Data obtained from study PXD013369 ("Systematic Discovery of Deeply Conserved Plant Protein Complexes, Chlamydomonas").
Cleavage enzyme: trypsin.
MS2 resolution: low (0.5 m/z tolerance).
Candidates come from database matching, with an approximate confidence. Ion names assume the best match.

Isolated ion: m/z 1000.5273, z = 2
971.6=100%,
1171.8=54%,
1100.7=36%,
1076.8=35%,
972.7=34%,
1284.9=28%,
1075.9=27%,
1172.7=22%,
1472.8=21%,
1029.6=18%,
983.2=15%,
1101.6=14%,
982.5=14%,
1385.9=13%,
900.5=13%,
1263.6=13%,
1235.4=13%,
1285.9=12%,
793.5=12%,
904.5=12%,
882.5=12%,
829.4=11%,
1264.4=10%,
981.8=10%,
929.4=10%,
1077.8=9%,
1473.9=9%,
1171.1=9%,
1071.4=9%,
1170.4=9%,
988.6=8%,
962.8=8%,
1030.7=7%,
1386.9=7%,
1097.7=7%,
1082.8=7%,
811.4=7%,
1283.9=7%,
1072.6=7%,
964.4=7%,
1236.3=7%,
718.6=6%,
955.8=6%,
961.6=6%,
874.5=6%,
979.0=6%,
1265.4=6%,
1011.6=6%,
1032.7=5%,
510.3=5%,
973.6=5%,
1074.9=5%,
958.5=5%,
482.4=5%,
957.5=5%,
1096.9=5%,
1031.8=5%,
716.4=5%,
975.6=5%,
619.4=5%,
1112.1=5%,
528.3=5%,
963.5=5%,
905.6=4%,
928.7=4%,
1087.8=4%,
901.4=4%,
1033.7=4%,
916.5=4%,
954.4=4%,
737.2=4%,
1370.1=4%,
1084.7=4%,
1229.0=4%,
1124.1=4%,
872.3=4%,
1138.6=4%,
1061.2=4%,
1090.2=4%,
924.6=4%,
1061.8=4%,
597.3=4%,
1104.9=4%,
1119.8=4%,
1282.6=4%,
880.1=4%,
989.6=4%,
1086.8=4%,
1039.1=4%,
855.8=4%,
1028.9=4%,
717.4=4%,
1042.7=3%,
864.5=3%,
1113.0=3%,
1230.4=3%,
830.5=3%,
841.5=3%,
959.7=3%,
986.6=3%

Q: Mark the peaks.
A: 619.4 is y5, 718.6 is y6 +V, 874.5 is y8 +GV, 971.6 is y9 +P, 1100.7 is y10 +E, 1171.8 is y11 +A, 1284.9 is y12 +L, 1385.9 is y13 +T, 1472.8 is y14 +S, 793.5 is y15^2 +I, 528.3 is b5, 716.4 is b7 +ST, 829.4 is b8 +L, 900.5 is b9 +A, 1029.6 is b10 +E, 510.3 is b5-H2O, 597.3 is b6-H2O, 811.4 is b8-H2O, 882.5 is b9-H2O, 1011.6 is b10-H2O, 830.5 is b8 M+1, 901.4 is b9 M+1, 972.7 is y9 M+1, 1030.7 is b10 M+1, 1101.6 is y10 M+1, 1172.7 is y11 M+1, 1285.9 is y12 M+1, 1386.9 is y13 M+1, 1473.9 is y14 M+1

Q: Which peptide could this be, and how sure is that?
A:
1) ELGDISTLAEPGVVDMLIK | high, 99%

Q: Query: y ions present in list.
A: y5, y6, y8, y9, y10, y11, y12, y13, y14 and y15.

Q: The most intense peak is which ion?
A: For m/z 971.6, the assignment is y9: the last 9 residues (PGVVDMLIK), charge 1+.

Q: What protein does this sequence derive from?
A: Acetyl-coenzyme A synthetase (CHLRE_07g353450v5, A8JFR9), residues 645 to 663.